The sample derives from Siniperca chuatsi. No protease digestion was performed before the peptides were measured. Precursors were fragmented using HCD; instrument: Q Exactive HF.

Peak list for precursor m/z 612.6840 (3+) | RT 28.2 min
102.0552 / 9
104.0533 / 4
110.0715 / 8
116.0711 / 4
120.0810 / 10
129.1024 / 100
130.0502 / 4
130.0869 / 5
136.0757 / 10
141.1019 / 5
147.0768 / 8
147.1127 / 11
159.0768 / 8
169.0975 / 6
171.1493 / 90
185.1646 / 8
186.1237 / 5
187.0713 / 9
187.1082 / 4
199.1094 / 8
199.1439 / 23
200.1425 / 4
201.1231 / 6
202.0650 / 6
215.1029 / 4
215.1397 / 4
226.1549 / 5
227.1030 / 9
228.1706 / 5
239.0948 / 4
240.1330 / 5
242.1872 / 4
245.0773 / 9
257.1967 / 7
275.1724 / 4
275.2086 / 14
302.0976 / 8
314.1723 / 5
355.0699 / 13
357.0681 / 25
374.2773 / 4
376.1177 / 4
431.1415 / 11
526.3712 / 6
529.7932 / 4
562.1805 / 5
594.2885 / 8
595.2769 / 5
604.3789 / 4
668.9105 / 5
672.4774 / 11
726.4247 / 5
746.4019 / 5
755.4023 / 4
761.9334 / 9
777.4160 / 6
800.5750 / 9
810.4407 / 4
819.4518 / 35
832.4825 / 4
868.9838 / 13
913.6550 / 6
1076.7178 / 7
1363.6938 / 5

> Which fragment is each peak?
147.1127 (y1 +K), 275.2086 (y2 +K), 374.2773 (y3 +V), 672.4774 (y6 +GKL), 800.5750 (y7 +K), 913.6550 (y8 +L), 1076.7178 (y9 +Y), 604.3789 (y10^2+ +M), 668.9105 (y11^2+ +E), 726.4247 (y12^2+ +D), 761.9334 (y13^2+ +A), 819.4518 (y14^2+ +D), 868.9838 (y15^2+ +V), 199.1439 (b2 +VV), 314.1723 (b3 +D), 129.1024 (y1-H2O), 130.0869 (y1-NH3), 257.1967 (y2-H2O), 810.4407 (y14-H2O^2+), 171.1493 (a2), 159.0768 (int. DA-CO), 186.1237 (int. KG), 187.0713 (int. DA), 187.1082 (int. VD-CO), 215.1029 (int. VD), 228.1706 (int. VK), 242.1872 (int. LK), 245.0773 (int. DE), 302.0976 (int. DAD), 376.1177 (int. DEM), 431.1415 (int. DADE), 102.0552 (immonium E), 104.0533 (immonium M), 136.0757 (immonium Y)

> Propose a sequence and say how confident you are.
VVDADEMYLKGKLVKK (confidence 99%)